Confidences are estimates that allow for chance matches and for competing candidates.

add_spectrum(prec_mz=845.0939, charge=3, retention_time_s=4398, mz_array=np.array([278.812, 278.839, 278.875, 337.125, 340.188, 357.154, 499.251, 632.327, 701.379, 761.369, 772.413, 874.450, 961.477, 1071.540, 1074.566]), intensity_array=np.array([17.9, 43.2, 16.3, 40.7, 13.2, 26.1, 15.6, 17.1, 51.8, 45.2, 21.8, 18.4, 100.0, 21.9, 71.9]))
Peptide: STWVGESTISPSNILSLEQLDEK
ID confidence: 60%
Competing matches: something else - 40%
Neutral mass: 2532.260 Da
Peak identities:
| m/z | ion |
|---|---|
| 961.477 | b9 |
| 1074.566 | y9 |
| 761.369 | y6 |
| 357.154 | b3-H2O |
| 1071.540 | y20-NH3++ |
| 874.450 | y7 |
| 632.327 | y5 |

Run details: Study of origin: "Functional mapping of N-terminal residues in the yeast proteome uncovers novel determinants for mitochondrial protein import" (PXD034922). The sample was taken from Saccharomyces cerevisiae. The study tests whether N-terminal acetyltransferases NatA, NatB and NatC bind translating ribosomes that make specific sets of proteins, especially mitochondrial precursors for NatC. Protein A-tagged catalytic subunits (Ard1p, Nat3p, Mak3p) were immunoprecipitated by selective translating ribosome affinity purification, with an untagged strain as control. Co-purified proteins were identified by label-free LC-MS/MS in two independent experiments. Recorded for this sample: strain: BY4741; material: cells; genotype: MAK3-protein A tagged; treatment: bait Mak3p (NatC); extract: IgG affinity purification of translating ribosomes (sel-TRAP). The protease here was trypsin. Instrument = Q Exactive; fragmentation = HCD.